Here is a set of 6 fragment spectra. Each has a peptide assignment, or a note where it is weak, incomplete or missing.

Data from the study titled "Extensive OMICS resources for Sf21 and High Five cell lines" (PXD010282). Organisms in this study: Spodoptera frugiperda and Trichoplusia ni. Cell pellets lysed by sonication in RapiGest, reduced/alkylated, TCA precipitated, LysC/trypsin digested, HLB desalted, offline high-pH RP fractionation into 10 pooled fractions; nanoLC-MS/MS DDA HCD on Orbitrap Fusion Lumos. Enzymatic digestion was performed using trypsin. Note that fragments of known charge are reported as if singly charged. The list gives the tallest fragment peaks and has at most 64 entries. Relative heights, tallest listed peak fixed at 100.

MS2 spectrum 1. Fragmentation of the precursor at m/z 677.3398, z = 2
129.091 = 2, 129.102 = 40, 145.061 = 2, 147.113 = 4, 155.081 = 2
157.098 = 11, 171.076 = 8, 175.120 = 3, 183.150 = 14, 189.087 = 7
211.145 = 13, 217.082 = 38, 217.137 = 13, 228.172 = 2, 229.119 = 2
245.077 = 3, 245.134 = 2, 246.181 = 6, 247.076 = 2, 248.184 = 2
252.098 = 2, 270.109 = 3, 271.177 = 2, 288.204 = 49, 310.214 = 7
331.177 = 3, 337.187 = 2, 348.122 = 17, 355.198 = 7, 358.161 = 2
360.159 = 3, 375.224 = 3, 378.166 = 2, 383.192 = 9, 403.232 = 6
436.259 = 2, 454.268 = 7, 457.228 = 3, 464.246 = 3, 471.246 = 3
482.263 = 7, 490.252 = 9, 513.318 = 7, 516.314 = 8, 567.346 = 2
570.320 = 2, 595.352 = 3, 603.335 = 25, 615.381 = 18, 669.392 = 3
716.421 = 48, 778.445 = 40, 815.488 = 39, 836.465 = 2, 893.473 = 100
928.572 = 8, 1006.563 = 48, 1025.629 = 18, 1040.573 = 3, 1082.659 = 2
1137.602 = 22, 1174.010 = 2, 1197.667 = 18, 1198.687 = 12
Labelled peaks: -
Call: unknown

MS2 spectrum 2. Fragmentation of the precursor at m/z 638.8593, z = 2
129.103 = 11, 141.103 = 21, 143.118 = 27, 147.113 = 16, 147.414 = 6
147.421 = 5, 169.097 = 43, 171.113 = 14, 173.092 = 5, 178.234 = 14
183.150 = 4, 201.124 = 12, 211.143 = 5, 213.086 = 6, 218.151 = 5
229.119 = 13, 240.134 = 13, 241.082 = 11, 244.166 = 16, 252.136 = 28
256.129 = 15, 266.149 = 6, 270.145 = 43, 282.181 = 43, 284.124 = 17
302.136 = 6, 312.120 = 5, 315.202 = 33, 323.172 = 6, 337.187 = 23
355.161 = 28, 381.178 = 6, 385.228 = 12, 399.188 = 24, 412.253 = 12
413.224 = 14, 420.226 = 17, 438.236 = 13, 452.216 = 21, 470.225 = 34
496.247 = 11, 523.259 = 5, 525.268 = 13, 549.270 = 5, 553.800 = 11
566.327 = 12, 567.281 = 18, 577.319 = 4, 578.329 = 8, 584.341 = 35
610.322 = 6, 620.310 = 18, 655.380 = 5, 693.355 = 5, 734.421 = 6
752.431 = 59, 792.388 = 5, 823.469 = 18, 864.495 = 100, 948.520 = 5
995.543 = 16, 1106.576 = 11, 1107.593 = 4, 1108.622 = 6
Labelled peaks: {"y1 +K": 147.113, "y7": 864.495, "y8 +M": 995.543, "b2 +LP": 211.143, "b3 +A": 282.181, "b4 +M": 413.224, "y1-H2O": 129.103, "y9-NH3 2+": 525.268, "a2": 183.150, "a4": 385.228}
Call: LPAMTKSC[Carbamidomethyl]KIK [less likely, 30%]

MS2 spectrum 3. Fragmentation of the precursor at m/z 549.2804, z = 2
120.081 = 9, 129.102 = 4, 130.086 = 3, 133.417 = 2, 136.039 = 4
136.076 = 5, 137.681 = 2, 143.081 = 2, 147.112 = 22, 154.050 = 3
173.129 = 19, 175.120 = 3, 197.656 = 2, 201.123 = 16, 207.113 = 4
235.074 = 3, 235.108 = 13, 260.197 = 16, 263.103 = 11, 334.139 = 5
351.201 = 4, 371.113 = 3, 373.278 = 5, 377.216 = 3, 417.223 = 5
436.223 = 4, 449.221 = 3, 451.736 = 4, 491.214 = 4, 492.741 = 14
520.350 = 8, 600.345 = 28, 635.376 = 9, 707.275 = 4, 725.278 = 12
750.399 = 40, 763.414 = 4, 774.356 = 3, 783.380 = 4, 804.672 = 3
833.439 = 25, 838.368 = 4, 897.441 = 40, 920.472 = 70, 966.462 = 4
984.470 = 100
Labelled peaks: -
Call: not identified

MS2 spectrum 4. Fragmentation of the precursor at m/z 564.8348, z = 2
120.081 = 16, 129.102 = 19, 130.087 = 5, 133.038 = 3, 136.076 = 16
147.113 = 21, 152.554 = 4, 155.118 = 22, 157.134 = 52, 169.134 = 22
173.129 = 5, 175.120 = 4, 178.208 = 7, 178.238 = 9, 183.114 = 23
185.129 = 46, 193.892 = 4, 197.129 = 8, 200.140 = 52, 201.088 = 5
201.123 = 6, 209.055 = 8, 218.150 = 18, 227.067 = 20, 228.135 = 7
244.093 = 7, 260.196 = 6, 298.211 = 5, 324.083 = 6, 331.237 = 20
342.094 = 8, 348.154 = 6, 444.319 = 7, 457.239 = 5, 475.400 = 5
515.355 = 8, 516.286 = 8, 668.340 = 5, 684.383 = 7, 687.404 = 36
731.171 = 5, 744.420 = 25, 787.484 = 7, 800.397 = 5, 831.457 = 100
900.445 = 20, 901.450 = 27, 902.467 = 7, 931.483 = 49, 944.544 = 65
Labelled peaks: {"y1 +K": 147.113, "y2 +L": 260.196, "y3 +A": 331.237, "y4 +L": 444.319, "y5 +A": 515.355, "y7 +ND": 744.420, "y8 +S": 831.457, "y9 +L": 944.544, "b2 +AL": 185.129, "b3 +L": 298.211, "y1-H2O": 129.102, "y1-NH3": 130.087, "a2": 157.134, "int LS-CO": 173.129, "int LS-H2O": 183.114, "int LS": 201.123}
Call: ALLSNDALALK [almost certain, 99%]
Formula: C50H89N13O16
Intensity explained: 49%
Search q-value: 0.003
Protein match: Uncharacterized protein LOC113503664 (LOC113503664, A0A7E5WL72)
Taxon: Trichoplusia ni

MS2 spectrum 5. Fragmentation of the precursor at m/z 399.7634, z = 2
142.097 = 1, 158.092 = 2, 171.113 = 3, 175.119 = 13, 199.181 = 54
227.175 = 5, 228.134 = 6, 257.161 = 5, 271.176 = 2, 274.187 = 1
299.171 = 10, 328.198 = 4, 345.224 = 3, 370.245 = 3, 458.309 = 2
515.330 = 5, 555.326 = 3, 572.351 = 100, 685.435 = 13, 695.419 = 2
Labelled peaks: {"y1 +R": 175.119, "y2 +V": 274.187, "y3 +A": 345.224, "y4 +L": 458.309, "y5 +G": 515.330, "y6 +G": 572.351, "y7 +I": 685.435, "b2 +LI": 227.175, "y1-NH3": 158.092, "y2-NH3": 257.161, "y3-NH3": 328.198, "y6-NH3": 555.326, "a2": 199.181, "int IG": 171.113, "int IGG": 228.134, "int GGLA": 299.171}
Call: LIGGLAVR [almost certain, 99%]
Formula: C36H67N11O9
Intensity explained: 97%
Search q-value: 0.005

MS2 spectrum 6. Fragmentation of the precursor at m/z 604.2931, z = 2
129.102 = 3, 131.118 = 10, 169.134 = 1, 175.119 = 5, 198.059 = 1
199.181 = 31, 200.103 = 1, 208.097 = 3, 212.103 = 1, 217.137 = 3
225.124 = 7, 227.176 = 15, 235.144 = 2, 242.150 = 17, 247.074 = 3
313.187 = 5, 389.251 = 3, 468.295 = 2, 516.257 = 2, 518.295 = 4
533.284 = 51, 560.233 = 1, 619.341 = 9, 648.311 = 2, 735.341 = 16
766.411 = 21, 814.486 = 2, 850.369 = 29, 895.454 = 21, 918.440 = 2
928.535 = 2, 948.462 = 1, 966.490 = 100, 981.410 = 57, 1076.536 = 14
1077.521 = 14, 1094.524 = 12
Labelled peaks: {"y1 +R": 175.119, "y4 +PNF": 533.284, "y5 +D": 648.311, "y6 +S": 735.341, "y7 +D": 850.369, "y8 +M": 981.410, "b2 +LL": 227.176, "y4-NH3": 516.257, "a2": 199.181, "int PN": 212.103, "int MD": 247.074}
Call: LLMDSDPNFR [almost certain, 99%]
Formula: C52H82N14O17S
Intensity explained: 45%
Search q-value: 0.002
Protein match: Glomulin-like isoform X1 (LOC113496685, A0A7E5VU51)
Taxon: Trichoplusia ni